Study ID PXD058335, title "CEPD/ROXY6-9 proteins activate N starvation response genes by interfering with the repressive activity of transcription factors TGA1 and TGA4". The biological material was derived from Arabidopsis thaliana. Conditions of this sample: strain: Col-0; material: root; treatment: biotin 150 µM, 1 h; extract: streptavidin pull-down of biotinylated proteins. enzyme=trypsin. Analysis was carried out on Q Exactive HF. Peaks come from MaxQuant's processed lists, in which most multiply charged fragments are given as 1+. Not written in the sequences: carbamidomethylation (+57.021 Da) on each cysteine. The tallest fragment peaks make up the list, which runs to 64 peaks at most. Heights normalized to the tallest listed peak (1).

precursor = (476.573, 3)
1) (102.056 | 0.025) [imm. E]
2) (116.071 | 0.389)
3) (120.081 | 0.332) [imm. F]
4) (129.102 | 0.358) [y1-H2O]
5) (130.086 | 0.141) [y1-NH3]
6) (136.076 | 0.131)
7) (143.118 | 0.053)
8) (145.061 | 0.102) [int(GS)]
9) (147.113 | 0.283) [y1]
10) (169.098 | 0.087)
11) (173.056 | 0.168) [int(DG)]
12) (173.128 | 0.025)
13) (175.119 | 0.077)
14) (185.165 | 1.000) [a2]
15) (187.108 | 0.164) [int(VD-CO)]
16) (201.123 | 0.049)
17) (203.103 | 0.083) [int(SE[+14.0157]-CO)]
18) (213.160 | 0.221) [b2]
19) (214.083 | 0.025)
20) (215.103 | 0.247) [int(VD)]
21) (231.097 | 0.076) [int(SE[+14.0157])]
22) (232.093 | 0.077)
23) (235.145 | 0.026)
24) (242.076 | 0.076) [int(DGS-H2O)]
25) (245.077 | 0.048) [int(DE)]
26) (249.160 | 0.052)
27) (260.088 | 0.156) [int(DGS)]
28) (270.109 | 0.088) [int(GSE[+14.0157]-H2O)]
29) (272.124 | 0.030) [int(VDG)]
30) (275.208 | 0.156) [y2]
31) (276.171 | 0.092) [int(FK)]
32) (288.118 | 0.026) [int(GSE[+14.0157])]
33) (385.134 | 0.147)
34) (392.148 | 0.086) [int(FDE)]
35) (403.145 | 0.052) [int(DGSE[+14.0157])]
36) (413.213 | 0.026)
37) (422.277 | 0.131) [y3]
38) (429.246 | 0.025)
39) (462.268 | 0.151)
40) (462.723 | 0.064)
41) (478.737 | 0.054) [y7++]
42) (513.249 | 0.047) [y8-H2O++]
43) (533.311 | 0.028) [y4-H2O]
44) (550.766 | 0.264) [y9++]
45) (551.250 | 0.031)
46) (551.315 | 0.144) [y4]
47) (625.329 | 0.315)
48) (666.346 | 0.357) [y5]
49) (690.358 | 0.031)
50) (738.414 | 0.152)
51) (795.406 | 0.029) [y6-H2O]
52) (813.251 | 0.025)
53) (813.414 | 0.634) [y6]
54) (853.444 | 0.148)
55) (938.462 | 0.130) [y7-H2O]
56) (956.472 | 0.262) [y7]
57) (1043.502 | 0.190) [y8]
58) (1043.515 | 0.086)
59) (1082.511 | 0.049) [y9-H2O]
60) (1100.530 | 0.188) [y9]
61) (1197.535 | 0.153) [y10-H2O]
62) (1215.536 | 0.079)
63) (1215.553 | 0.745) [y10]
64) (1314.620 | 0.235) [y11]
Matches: {"IVDGSE[+14.0157]FDEFKK": "90%"}
Modifications: methylation on E6 | Formula: C65H98N14O22 | Calculated mass: 1426.6980 Da | Explained intensity: 77% | Bond coverage: 11 of 11 | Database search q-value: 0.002 | Observed mass: 1426.697 Da | Order taken from the database: none